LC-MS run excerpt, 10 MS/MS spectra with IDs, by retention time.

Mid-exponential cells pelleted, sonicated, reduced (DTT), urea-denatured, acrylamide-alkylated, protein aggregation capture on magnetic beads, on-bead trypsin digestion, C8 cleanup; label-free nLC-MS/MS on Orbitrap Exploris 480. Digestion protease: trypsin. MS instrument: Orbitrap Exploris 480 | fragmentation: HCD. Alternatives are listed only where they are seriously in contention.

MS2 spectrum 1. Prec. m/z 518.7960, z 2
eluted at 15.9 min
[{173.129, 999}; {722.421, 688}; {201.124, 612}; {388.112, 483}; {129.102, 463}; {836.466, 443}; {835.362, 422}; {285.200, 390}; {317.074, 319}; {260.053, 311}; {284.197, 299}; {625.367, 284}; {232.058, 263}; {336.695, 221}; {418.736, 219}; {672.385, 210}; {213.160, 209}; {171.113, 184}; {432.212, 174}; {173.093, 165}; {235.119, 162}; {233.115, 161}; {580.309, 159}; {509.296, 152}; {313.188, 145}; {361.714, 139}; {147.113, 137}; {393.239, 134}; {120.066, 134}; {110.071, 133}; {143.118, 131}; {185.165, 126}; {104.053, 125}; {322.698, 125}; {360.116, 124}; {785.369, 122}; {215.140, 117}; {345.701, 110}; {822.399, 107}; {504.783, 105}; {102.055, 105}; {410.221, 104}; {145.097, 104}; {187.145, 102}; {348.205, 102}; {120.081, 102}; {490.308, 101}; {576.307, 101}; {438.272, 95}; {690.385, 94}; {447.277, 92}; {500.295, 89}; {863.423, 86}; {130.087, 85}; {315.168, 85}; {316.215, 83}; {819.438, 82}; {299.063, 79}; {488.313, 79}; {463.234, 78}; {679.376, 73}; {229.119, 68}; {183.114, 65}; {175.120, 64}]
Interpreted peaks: 147.113 (y1 +K), 488.313 (y4 +DLL), 625.367 (y5 +H), 313.188 (y5^2), 722.421 (y6 +P), 361.714 (y6^2), 836.466 (y7 +N), 418.736 (y7^2), 201.124 (b2 +SI), 315.168 (b3 +N), 129.102 (y1-18), 130.087 (y1-17), 819.438 (y7-17), 410.221 (y7-17^2), 183.114 (b2-18), 173.129 (a2), 463.234 (internal-PHDL), 110.071 (imm(H))
Peptide call: SINPHDLLK, secure, 99%

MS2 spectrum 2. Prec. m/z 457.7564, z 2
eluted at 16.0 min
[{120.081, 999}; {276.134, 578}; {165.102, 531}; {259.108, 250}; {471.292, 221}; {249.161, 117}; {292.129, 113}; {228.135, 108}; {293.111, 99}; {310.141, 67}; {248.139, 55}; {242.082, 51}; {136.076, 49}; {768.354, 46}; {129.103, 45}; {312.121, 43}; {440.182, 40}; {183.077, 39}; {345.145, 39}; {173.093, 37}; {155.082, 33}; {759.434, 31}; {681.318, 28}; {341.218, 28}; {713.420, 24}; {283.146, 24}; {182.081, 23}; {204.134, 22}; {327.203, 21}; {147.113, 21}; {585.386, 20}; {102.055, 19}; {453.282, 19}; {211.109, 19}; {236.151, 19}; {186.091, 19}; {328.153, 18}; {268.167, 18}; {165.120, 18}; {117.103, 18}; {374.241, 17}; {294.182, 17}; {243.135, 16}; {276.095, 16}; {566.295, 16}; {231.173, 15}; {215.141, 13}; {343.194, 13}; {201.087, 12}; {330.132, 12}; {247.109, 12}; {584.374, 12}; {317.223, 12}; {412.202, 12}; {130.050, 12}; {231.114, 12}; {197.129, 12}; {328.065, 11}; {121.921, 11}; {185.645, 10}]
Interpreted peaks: 147.113 (y1 +K), 204.134 (y2 +G), 317.223 (y3 +L), 374.241 (y4 +G), 471.292 (y5 +P), 236.151 (y5^2), 584.374 (y6 +L), 713.420 (y7 +E), 201.087 (b2 +EA), 330.132 (b3 +E), 129.103 (y1-18), 183.077 (b2-18), 312.121 (b3-18), 102.055 (a1), 173.093 (a2)
Peptide call: EAELPGLGK isolated at M+1, probable, 90%

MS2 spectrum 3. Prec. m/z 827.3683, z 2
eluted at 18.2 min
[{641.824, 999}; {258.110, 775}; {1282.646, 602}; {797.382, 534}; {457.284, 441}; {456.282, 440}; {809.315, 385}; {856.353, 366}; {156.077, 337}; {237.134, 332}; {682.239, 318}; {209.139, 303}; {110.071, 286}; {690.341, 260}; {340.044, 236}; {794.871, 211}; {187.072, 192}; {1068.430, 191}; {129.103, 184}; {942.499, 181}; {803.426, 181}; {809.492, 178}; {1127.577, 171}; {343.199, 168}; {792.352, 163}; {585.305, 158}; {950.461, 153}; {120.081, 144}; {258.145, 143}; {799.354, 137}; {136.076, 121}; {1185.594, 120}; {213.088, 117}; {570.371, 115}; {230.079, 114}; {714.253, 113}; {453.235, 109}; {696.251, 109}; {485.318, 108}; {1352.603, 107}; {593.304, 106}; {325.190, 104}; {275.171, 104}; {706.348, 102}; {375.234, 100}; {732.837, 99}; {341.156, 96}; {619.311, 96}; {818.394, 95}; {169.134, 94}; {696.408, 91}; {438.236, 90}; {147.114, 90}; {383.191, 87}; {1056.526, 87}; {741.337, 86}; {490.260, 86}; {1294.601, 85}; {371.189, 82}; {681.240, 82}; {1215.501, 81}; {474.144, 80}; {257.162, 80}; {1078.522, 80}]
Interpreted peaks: 147.114 (y1 +K), 275.171 (y2 +Q), 438.236 (y3 +Y), 585.305 (y4 +F), 797.382 (y6 +PD), 237.134 (b2 +HV), 741.337 (b6), 856.353 (b7 +D), 1068.430 (b9 +PD), 1215.501 (b10 +F), 129.103 (y1-18), 257.162 (y2-18), 258.145 (y2-17), 1352.603 (y11-64), 792.352 (b7-64), 209.139 (a2), 794.871 (parent-64^2), 110.071 (imm(H)), 120.081 (imm(F)), 136.076 (imm(Y))
Peptide call: HVM(+15.99)EDLDPDFYQK isolated at M+1, secure, 99%

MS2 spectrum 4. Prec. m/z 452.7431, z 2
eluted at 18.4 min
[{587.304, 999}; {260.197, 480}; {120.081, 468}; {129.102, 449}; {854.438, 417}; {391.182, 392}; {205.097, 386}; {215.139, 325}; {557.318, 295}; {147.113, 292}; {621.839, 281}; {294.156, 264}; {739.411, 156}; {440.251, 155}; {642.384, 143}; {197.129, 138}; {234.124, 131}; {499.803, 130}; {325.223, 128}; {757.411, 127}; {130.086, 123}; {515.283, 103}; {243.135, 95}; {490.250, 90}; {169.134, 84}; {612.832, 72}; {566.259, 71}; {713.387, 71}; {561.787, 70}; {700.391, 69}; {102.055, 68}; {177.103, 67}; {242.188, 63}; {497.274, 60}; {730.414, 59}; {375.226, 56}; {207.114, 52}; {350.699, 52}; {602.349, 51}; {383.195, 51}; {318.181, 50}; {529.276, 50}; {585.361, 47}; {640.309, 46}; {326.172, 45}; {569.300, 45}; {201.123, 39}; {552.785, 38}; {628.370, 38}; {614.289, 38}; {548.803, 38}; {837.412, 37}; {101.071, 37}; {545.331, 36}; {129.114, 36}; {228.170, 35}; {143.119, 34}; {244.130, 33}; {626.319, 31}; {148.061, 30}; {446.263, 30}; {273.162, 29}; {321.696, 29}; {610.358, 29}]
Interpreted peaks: 148.061 (y1 +E), 391.182 (y3 +KD), 490.250 (y4 +V), 587.304 (y5 +P), 294.156 (y5^2), 700.391 (y6 +L), 350.699 (y6^2), 205.097 (b2 +FG), 318.181 (b3 +L), 569.300 (y5-18), 739.411 (b7-18), 177.103 (a2), 325.223 (internal-PVK), 440.251 (internal-PVKD), 102.055 (imm(E)), 120.081 (imm(F))
Peptide call: FGLPVKDE, secure, 98%

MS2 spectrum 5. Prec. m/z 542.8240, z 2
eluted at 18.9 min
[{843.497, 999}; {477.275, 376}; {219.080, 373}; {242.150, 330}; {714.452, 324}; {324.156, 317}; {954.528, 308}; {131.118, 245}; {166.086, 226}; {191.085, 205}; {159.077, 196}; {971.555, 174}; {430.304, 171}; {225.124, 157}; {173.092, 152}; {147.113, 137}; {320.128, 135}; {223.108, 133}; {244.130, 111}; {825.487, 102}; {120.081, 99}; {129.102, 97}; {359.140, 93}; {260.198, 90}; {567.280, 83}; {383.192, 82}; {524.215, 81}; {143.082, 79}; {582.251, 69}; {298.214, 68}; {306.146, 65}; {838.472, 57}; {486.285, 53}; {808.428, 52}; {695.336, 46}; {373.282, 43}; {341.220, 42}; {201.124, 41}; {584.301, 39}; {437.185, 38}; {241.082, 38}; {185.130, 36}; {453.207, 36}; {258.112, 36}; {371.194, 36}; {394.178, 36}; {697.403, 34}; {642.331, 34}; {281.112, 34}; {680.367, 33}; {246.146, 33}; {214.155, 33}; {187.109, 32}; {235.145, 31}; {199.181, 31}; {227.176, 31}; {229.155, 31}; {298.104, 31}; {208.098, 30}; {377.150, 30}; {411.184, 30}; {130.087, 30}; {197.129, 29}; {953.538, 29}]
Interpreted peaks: 147.113 (y1 +K), 260.198 (y2 +I), 373.282 (y3 +L), 430.304 (y4 +G), 714.452 (y7 +GNL), 843.497 (y8 +E), 971.555 (y9 +Q), 486.285 (y9^2), 242.150 (b2 +IQ), 371.194 (b3 +E), 129.102 (y1-18), 130.087 (y1-17), 825.487 (y8-18), 953.538 (y9-18), 954.528 (y9-17), 477.275 (y9-18^2), 225.124 (b2-17), 411.184 (b4-17), 695.336 (b7-17), 808.428 (b8-17), 214.155 (a2), 199.181 (internal-LI-28), 227.176 (internal-LI)
Peptide call: IQEGNLGLIK, secure, 99%

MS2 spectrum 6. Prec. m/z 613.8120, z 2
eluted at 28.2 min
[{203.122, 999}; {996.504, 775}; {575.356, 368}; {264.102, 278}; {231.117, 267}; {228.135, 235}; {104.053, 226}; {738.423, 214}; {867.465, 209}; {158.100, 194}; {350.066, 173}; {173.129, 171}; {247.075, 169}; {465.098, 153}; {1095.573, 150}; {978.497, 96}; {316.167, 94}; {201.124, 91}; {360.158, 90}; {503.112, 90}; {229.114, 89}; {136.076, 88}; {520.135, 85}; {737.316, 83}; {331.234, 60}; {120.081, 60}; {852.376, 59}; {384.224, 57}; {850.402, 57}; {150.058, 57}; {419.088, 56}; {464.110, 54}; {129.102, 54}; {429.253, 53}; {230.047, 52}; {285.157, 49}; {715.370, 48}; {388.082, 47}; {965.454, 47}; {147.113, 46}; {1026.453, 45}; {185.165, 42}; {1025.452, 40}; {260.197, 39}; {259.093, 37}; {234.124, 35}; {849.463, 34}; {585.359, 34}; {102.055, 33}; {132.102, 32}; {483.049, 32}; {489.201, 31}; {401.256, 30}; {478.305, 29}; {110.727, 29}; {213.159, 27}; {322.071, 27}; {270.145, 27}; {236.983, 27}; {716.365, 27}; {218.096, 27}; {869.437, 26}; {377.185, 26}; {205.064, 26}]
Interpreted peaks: 147.113 (y1 +K), 260.197 (y2 +I), 331.234 (y3 +A), 478.305 (y4 +F), 575.356 (y5 +P), 738.423 (y6 +Y), 867.465 (y7 +E), 996.504 (y8 +E), 1095.573 (y9 +V), 231.117 (b2 +MV), 360.158 (b3 +E), 489.201 (b4 +E), 129.102 (y1-18), 978.497 (y8-18), 203.122 (a2), 259.093 (internal-EE), 316.167 (internal-PFA), 429.253 (internal-PFAI), 102.055 (imm(E)), 104.053 (imm(M)), 120.081 (imm(F)), 136.076 (imm(Y))
Peptide call: MVEEYPFAIK, secure, 99%

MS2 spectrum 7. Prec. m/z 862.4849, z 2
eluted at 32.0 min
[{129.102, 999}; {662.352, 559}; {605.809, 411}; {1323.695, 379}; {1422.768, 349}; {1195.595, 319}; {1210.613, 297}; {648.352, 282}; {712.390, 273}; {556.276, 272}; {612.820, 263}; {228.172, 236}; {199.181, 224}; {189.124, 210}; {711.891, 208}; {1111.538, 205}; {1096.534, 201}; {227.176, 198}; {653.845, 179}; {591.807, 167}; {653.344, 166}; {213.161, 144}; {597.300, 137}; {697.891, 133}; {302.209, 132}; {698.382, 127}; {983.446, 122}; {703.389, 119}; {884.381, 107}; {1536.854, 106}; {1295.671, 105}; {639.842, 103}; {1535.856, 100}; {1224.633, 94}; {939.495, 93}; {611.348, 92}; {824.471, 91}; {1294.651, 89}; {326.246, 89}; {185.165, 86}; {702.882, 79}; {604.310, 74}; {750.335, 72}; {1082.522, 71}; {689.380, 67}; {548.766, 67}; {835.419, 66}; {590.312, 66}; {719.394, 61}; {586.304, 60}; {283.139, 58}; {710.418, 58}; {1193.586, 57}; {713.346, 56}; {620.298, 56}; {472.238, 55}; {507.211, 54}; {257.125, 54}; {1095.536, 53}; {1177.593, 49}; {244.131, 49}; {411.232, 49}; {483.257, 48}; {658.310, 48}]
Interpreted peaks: 189.124 (y2 +IG), 302.209 (y3 +I), 228.172 (b2 +VK), 611.348 (b6), 710.418 (b7 +V), 824.471 (b8 +N), 939.495 (b9 +N(+0.98)), 1111.538 (b11 +GD), 556.276 (b11^2), 1210.613 (b12 +V), 605.809 (b12^2), 1323.695 (b13 +L), 662.352 (b13^2), 1422.768 (b14 +V), 711.891 (b14^2), 1535.856 (b15 +I), 1193.586 (b12-17), 597.300 (b12-17^2), 653.344 (b13-18^2), 653.845 (b13-17^2), 702.882 (b14-18^2), 185.165 (internal-VL-28), 199.181 (internal-II-28), 213.161 (internal-VL), 227.176 (internal-II), 283.139 (internal-PGQ), 326.246 (internal-LVI), 483.257 (internal-PGQTV), 703.389 (b14-18^2 13C), 712.390 (b14^2 13C), 1536.854 (b15 13C)
Peptide call: VKPGQTVNN(+0.98)GDVLVIIG, secure, 98%

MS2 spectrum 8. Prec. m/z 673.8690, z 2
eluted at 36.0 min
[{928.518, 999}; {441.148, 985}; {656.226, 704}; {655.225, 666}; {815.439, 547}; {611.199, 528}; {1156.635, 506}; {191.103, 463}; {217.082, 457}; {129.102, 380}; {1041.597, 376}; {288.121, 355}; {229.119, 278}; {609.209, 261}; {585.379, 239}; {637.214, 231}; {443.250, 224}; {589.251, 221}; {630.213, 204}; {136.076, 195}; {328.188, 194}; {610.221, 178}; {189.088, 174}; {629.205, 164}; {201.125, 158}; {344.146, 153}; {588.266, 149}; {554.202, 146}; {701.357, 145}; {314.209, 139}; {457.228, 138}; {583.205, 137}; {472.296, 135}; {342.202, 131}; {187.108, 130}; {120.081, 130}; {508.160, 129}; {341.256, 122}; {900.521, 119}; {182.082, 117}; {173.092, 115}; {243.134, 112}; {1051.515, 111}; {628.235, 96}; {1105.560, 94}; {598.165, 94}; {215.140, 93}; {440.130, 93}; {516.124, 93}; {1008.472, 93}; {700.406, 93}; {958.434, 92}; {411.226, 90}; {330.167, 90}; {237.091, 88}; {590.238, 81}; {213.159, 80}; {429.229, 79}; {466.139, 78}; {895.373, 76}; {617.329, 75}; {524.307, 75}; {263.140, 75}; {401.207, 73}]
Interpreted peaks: 191.103 (y2 +TA), 341.256 (b3 +KVI), 472.296 (b4 +M), 585.379 (b5 +I), 700.406 (b6 +D), 815.439 (b7 +D), 928.518 (b8 +I), 1041.597 (b9 +I), 1156.635 (b10 +D), 173.092 (y2-18), 288.121 (y3-18), 401.207 (y4-18), 900.521 (a8), 330.167 (internal-IDT), 342.202 (internal-DII), 344.146 (internal-IDD), 443.250 (internal-IIDT), 457.228 (internal-IDDI)
Peptide call: KVIMIDDIIDTA, secure, 99%

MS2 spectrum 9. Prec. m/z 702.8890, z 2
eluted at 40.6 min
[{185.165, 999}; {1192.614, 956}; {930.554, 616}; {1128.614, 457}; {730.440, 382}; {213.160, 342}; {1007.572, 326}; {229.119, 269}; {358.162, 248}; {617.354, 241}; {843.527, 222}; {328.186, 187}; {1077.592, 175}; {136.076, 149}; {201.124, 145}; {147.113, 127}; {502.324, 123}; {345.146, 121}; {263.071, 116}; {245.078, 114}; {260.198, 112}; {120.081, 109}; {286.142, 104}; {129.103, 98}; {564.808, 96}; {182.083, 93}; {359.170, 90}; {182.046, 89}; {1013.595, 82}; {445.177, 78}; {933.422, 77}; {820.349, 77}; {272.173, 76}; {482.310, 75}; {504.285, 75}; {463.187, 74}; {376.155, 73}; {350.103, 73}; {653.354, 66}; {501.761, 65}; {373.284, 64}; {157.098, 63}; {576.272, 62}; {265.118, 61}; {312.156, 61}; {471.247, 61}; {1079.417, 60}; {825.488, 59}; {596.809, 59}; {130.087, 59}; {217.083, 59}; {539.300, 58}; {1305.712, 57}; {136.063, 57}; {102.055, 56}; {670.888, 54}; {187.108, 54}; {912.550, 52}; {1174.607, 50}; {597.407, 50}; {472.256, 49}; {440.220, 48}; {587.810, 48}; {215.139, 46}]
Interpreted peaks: 147.113 (y1 +K), 260.198 (y2 +I), 373.284 (y3 +I), 502.324 (y4 +E), 617.354 (y5 +D), 730.440 (y6 +L), 843.527 (y7 +L), 930.554 (y8 +S), 1077.592 (y9 +M(+15.99)), 539.300 (y9^2), 1192.614 (y10 +D), 596.809 (y10^2), 1305.712 (y11 +I), 653.354 (y11^2), 213.160 (b2 +VI), 328.186 (b3 +D), 129.103 (y1-18), 130.087 (y1-17), 912.550 (y8-18), 1013.595 (y9-64), 1128.614 (y10-64), 1174.607 (y10-18), 587.810 (y10-18^2), 185.165 (a2), 670.888 (parent-64^2), 201.124 (internal-SL), 217.083 (internal-DE-28), 229.119 (internal-ID), 245.078 (internal-DE), 263.071 (internal-DM(+15.99)), 350.103 (internal-DM(+15.99)S), 358.162 (internal-LDE), 376.155 (internal-IDM(+15.99)), 463.187 (internal-IDM(+15.99)S), 471.247 (internal-LLDE), 102.055 (imm(E))
Peptide call: VIDM(+15.99)SLLDEIIK, secure, 99%

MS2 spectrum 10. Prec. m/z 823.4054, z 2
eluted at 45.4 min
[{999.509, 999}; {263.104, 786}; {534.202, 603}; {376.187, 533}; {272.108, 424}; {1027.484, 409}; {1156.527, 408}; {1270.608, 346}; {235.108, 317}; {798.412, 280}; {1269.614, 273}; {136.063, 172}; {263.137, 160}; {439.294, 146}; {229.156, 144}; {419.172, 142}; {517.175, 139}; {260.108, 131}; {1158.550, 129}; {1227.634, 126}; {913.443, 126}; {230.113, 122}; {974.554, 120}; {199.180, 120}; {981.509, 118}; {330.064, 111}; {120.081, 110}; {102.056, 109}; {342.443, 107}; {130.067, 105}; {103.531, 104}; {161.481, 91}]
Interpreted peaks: 798.412 (y6), 913.443 (y7 +D), 1027.484 (y8 +N), 1156.527 (y9 +E), 1269.614 (y10 +L), 263.104 (b2 +DF), 376.187 (b3 +I), 235.108 (a2), 102.056 (imm(E)), 120.081 (imm(F)), 1270.608 (y10 13C)
Peptide call: DFILENDFFTEVR isolated at M+1, secure, 99%